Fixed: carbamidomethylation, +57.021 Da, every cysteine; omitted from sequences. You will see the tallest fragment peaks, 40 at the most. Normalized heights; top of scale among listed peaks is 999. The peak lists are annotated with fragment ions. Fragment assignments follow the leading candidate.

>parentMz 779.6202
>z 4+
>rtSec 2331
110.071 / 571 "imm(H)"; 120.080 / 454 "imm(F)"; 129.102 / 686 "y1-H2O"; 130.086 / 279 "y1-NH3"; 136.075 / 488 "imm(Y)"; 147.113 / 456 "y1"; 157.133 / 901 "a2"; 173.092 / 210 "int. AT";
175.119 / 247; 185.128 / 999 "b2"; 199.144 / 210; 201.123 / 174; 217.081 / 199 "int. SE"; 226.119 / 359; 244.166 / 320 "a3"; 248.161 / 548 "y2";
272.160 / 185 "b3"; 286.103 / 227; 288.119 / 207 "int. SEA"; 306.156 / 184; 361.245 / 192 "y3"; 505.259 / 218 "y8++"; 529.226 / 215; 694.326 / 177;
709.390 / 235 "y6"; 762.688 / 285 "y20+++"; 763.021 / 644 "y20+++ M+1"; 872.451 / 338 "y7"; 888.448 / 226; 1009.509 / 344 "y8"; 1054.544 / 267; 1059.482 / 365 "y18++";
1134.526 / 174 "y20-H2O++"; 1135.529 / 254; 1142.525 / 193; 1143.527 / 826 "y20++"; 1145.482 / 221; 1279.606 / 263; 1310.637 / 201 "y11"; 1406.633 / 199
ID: IASSEATAVPAH(+15.99)AGESYFSDVHYNSFITK (confidence 0.30); IASSEATAVP(+15.99)AHAGESYFSDVHYNSFITK (confidence 0.05)
Too few site-determining ions to place the modification firmly.
Observed mass: 3114.452 Da

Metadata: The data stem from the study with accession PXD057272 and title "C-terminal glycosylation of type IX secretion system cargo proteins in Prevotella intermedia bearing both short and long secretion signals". Taxon: Prevotella intermedia ATCC 25611 = DSM 20706. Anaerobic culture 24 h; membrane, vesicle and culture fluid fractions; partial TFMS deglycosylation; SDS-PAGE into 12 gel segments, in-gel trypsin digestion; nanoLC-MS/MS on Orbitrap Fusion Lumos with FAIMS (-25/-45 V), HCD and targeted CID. Recorded for this sample: strain: ATCC 25611; medium: brain-heart infusion and tryptic soy broth with hemin, vitamin K and cysteine; time: 24 h growth. Peptides were produced with trypsin as the protease. Analysis was carried out on Orbitrap Fusion Lumos.